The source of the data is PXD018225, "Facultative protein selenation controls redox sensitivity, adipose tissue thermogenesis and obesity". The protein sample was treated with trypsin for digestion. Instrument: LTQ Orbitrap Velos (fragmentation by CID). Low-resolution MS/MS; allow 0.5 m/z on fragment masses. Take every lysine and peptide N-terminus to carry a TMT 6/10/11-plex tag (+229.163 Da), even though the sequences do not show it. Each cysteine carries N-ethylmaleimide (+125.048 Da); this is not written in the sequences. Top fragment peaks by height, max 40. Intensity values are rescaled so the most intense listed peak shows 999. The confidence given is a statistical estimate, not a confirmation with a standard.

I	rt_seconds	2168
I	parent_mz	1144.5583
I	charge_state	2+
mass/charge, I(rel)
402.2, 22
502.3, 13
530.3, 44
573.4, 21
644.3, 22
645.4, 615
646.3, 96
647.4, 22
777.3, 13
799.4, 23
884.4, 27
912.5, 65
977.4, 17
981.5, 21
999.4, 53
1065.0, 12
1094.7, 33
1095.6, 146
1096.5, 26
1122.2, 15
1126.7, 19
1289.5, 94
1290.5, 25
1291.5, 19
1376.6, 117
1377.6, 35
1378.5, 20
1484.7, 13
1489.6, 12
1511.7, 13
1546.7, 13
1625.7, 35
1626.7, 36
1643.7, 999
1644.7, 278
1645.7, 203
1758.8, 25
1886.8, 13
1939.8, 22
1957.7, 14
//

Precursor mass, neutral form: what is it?
Using (m/z − 1.00728) × 2, the mass is 2287.102 Da.

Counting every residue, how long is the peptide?
It contains 19 residues.

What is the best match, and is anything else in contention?
TAQDPGISPSQSLCAESSR
Match confidence: very high

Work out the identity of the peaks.
m/z 402.2: b2
m/z 502.3: a3
m/z 530.3: b3
m/z 645.4: b4 or y11++
m/z 777.3: y6
m/z 799.4: b6
m/z 884.4: a7
m/z 912.5: b7
m/z 977.4: y8
m/z 981.5: b8-H2O
m/z 999.4: b8
m/z 1096.5: b9
m/z 1289.5: y11
m/z 1290.5: y11 M+1
m/z 1376.6: y12
m/z 1377.6: y12 M+1
m/z 1511.7: b13
m/z 1546.7: y14
m/z 1625.7: y15-H2O
m/z 1643.7: y15
m/z 1644.7: y15 M+1
m/z 1758.8: y16
m/z 1886.8: y17

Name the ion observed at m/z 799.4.
That's b6 at m/z 799.4, in other words the first 6 residues (TAQDPG), charge 1+.